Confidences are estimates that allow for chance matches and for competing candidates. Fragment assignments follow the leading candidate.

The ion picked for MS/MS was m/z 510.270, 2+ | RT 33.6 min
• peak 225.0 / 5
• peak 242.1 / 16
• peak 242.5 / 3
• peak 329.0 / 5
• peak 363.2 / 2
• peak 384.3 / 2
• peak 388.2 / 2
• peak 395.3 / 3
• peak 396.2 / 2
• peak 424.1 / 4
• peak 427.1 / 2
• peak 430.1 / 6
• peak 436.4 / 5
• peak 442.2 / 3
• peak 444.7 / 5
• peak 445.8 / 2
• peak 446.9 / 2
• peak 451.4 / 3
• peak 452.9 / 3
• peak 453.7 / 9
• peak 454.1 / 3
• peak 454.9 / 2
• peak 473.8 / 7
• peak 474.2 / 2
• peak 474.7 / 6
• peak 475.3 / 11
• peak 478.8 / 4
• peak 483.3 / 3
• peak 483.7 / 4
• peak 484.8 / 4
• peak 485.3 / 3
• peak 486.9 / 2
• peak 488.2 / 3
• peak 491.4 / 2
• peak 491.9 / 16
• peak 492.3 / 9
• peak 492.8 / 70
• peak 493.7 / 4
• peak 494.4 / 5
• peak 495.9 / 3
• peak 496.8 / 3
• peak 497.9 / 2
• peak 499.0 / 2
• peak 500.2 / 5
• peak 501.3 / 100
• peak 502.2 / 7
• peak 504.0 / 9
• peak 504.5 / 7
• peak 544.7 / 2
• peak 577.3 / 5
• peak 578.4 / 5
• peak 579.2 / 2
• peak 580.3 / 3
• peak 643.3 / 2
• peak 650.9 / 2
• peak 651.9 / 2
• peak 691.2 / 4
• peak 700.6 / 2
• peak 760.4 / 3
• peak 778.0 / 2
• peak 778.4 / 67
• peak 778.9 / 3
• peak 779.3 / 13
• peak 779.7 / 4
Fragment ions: 363.2 y3+ +GMR | 691.2 y6+ +ITN | 778.4 y7+ +S | 453.7 y8++ +Q | 242.1 b2+ +IQ | 442.2 b4+ +SI | 225.0 b2-NH3+ | 501.3 prec-H2O++
Possible identities:
- IQSITNGMR (confidence 99%)
Monoisotopic mass: 1018.5230 Da | Explained intensity: 41% | Bonds covered: 5 of 8 | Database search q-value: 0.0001 | Order not fixed by the main ion series: T5-N6, G7-R9

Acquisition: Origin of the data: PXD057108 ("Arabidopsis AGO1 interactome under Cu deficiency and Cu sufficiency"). The material is from Arabidopsis thaliana. Conditions of this sample: strain: Col-0; material: seedlings; time: 12 days growth; extract: Strep-Tactin affinity purification of TST-AGO1 complexes. Peptides were produced with trypsin as the protease. Acquired on Orbitrap Fusion with CID. Low-resolution MS/MS; allow 0.5 m/z on fragment masses.